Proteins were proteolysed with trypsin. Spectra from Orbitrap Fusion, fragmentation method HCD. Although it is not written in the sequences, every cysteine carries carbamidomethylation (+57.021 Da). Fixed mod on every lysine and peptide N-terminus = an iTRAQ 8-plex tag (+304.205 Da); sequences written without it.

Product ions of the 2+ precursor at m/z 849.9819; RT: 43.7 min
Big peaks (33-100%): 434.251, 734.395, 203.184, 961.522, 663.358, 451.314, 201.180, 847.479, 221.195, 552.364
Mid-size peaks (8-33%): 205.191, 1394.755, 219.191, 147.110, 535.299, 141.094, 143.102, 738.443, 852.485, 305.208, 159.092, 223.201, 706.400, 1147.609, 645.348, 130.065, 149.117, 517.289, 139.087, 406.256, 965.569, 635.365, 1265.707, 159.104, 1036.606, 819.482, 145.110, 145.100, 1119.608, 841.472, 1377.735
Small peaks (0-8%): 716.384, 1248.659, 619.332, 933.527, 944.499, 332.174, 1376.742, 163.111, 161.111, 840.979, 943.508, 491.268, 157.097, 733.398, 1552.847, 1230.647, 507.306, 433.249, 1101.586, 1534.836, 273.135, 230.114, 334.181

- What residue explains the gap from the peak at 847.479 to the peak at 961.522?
  The gap is 114.043, which matches asparagine (N), residue mass 114.043.

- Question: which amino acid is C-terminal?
  Lysine (K)

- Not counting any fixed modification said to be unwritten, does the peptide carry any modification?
  No modifications to list.

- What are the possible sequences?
  ETQALNWTK - confident

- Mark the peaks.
  - 159.092: Imm-W
- 230.114: int. TQ
- 406.256: a1
- 434.251: b1
- 451.314: y1
- 507.306: a2
- 517.289: b2-H2O
- 535.299: b2
- 552.364: y2
- 635.365: a3
- 645.348: b3-H2O
- 663.358: b3
- 706.400: a4
- 716.384: b4-H2O
- 734.395: b4
- 738.443: y3
- 819.482: a5
- 840.979: parent-H2O²⁺
- 841.472: parent-NH3²⁺
- 847.479: b5
- 852.485: y4
- 933.527: a6
- 943.508: b6-H2O
- 944.499: b6-NH3
- 961.522: b6
- 965.569: y5
- 1036.606: y6
- 1119.608: a7
- 1147.609: b7
- 1230.647: b8-H2O
- 1265.707: y8

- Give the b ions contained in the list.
  b1, b2, b3, b4, b5, b6 and b7.

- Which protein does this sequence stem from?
  Titin (A0A480SN35), residues 14303 to 14311 (shared; other genes: 19).